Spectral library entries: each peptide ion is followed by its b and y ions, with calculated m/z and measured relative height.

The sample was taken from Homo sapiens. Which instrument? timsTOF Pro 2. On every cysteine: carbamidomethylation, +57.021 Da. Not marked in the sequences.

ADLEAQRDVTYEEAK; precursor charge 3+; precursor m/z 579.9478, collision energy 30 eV
218.150 282 y2
300.155 321 b3
320.153 413 y5^2+
347.193 212 y3
429.198 424 b4
450.215 385 b8^2+
476.235 314 y4
500.235 198 b5
550.273 516 b10^2+
555.775 35 y9^2+
619.804 487 y10^2+
639.298 191 y5
655.323 745 y11^2+
696.326 667 b12^2+
719.844 854 y12^2+
740.346 374 y6
776.386 999 y13^2+
784.395 364 b7
833.900 882 y14^2+
839.415 332 y7
899.422 258 b8
954.441 342 y8
998.490 35 b9
1110.543 166 y9

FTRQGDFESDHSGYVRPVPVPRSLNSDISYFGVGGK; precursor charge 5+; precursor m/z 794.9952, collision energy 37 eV
521.764 515 y10^2+
564.314 656 y6
660.784 976 b11^2+
704.300 991 b12^2+
705.331 562 b6
722.359 905 y14^2+
732.811 726 b13^2+
814.409 546 y8
898.471 999 y17^2+
927.493 952 y9
981.442 718 b8
1042.520 968 y10
1045.057 812 y20^2+
1183.501 359 b10
1186.575 835 b21^2+
1282.685 382 y24^2+

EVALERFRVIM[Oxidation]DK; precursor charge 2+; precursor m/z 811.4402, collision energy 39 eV
300.155 688 b3
542.282 417 b5
777.429 860 y6
845.452 999 b7
1080.598 609 y8
1209.641 377 y9

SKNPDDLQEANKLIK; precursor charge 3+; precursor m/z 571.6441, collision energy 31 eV
260.197 408 y2
330.177 369 b3
343.732 282 y6^2+
373.281 361 y3
427.230 269 b4
449.717 186 b8^2+
472.282 199 y8^2+
514.238 146 b9^2+
615.419 246 y5
657.284 340 b6
670.826 212 b12^2+
686.456 486 y6
692.378 999 y12^2+
727.368 387 b13^2+
749.399 384 y13^2+
770.368 345 b7
783.910 241 b14^2+
815.499 468 y7
898.427 146 b8
943.557 241 y8
1027.469 39 b9
1056.641 254 y9
1171.668 133 y10

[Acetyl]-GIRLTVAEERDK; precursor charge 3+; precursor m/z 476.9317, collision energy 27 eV
338.667 999 y5^2+
374.185 672 y6^2+
418.241 608 y3
547.283 350 y4
584.328 654 b10^2+
641.841 590 b11^2+
676.326 584 y5
682.425 169 b6
747.363 631 y6
753.462 672 b7
882.504 865 b8

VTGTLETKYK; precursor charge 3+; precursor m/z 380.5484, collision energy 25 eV
310.176 437 y2
391.226 378 y6^2+
438.271 264 y3
441.750 508 y7^2+
470.261 449 y8^2+
539.319 441 y4
668.361 583 y5
781.445 999 y6
882.493 374 y7
939.515 231 y8

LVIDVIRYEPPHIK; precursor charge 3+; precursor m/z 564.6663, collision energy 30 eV
494.309 73 y4
576.830 300 y9^2+
591.361 117 y5
626.364 84 y10^2+
648.372 24 b11^2+
683.878 137 y11^2+
716.901 155 b12^2+
720.404 51 y6
740.420 999 y12^2+
789.954 155 y13^2+
883.467 115 y7
1251.721 31 y10

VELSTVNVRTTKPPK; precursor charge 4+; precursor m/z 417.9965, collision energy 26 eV
229.118 639 b2
341.218 582 y3
342.202 999 b3
463.793 862 y8^2+
520.814 902 y9^2+
570.348 74 y10^2+
620.872 913 y11^2+
664.388 777 y12^2+
664.880 777 b12^2+
671.409 382 y6
720.930 428 y13^2+
1040.621 166 y9
1200.658 662 b11

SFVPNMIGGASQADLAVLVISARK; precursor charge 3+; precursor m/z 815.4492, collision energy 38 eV
235.108 556 b2
303.214 580 y2
334.176 261 b3
374.251 566 y3
431.229 384 b4
443.298 236 y8^2+
461.283 492 y4
478.816 472 y9^2+
535.358 305 y10^2+
545.272 384 b5
574.367 438 y5
628.390 532 y12^2+
673.436 399 y6
676.312 448 b6
735.936 517 y14^2+
771.454 546 y15^2+
786.520 920 y7
789.396 438 b7
799.965 551 y16^2+
828.476 910 y17^2+
885.018 837 y18^2+
885.588 472 y8
950.538 733 y19^2+
956.625 448 y9
974.476 295 b10
1007.559 118 y20^2+
1056.086 999 y21^2+
1069.709 246 y10
1105.620 482 y22^2+
1184.736 295 y11
1255.773 182 y12
1260.604 128 b13
1470.864 113 y14

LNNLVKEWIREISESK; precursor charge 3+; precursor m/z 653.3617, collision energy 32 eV
228.134 644 b2
234.145 721 y2
342.177 577 b3
450.219 405 y4
455.261 389 b4
481.269 805 y8^2+
554.330 111 b5
563.304 383 y5
574.309 894 y9^2+
633.870 710 b10^2+
638.830 999 y10^2+
692.346 283 y6
698.391 477 b11^2+
702.878 250 y11^2+
752.412 649 y12^2+
754.933 666 b12^2+
798.449 710 b13^2+
808.954 588 y13^2+
811.467 105 b7
848.447 505 y7
862.970 899 b14^2+
865.975 627 y14^2+
906.486 932 b15^2+
922.997 372 y15^2+
1147.611 439 y9
1404.748 266 y11